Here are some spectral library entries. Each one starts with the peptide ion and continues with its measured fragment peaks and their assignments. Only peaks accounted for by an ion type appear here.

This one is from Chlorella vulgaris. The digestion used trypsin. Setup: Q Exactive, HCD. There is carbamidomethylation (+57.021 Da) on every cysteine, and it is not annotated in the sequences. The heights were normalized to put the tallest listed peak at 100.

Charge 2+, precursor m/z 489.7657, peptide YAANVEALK
102.06/11.2 immonium E
129.10/23.4 y1-H2O+
130.09/13.4 y1-NH3+
136.08/100.0 immonium Y
147.11/19.1 y1+
158.09/9.3 internal AN-CO
186.09/6.7 internal AN
207.11/39.9 a2+
235.11/13.1 b2+
260.20/5.1 y2+
331.23/6.3 y3+
414.20/4.2 internal ANVE
460.28/5.9 y4+
559.34/3.4 y5+
673.39/3.9 y6+
744.42/15.3 y7+
815.46/11.7 y8+
Reliability: very strong

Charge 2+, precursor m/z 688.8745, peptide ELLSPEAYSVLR
102.06/17.1 a1+
136.08/41.2 immonium Y
173.13/14.2 internal LS-CO
175.12/34.9 y1+
183.11/9.4 internal LS-H2O
185.09/7.3 internal SP
199.11/11.8 internal PE-CO
201.12/17.2 internal LS
215.14/82.8 a2+
225.12/14.5 b2-H2O+
227.10/16.2 internal PE
243.13/60.1 b2+
338.21/8.8 b3-H2O+
356.22/10.0 b3+
425.24/7.9 b4-H2O+
467.75/24.0 y8++
474.30/8.0 y4+
637.36/12.0 y5+
708.40/30.0 y6+
837.45/16.3 y7+
934.50/100.0 y8+
1021.53/46.7 y9+
1134.61/21.6 y10+
Reliability: very strong

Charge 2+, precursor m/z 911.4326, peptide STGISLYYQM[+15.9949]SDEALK
101.07/10.4 immonium Q
129.10/39.6 y1-H2O+
130.09/13.4 y1-NH3+
136.08/59.8 immonium Y
147.11/36.4 y1+
171.08/24.4 b2-H2O+
189.09/12.3 b2+
228.10/100.0 b3-H2O+
246.11/42.5 b3+
331.23/14.7 y3+
341.18/12.9 b4-H2O+
428.21/10.8 b5-H2O+
460.27/12.0 y4+
575.31/10.9 y5+
662.33/34.5 y6+
809.37/15.8 y7+
1100.49/56.2 y9+
1199.55/35.0 y10-CH4SO+
1263.55/50.8 y10+
1399.66/37.1 y12-CH4SO+
1463.66/29.9 y12+
Reliability: very strong